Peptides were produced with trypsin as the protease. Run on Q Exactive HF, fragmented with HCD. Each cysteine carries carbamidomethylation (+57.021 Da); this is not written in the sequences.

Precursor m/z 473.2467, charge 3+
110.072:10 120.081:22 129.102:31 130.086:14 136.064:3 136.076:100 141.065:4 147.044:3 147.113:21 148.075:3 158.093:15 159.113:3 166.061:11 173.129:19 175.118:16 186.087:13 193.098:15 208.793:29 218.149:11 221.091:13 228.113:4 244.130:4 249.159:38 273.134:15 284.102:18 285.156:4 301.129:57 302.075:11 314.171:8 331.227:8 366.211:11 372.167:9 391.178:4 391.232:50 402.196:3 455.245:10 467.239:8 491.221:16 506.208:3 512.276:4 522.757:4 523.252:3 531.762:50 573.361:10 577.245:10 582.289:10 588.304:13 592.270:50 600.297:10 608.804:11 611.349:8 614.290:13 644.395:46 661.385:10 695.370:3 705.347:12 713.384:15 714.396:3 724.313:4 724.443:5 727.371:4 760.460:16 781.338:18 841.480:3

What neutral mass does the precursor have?
Using (m/z − 1.00728) × 3, the mass is 1416.718 Da.

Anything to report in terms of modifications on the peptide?
No, none.

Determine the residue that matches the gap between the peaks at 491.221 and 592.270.
Observed difference: 101.049. Matching residue: threonine (T). Residue mass: 101.048.

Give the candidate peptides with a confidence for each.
{"SKDAPTLITNSDR": 0.99}

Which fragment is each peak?
y5 592.270; y1 175.118; y4 491.221; b7 713.384; y1-NH3 158.093; y6 705.347; b6 600.297; b6-H2O 582.289; precursor-H2O 3+ 467.239; b10-H2O 2+ 512.276; b4 402.196; b7-H2O 695.370

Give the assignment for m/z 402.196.
The ion b4 accounts for m/z 402.196: the first 4 residues (SKDA), charge 1+.

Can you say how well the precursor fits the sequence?
Since the calculated m/z is 473.2476, the error works out to -1.8 ppm.

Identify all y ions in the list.
y1, y4, y5 and y6.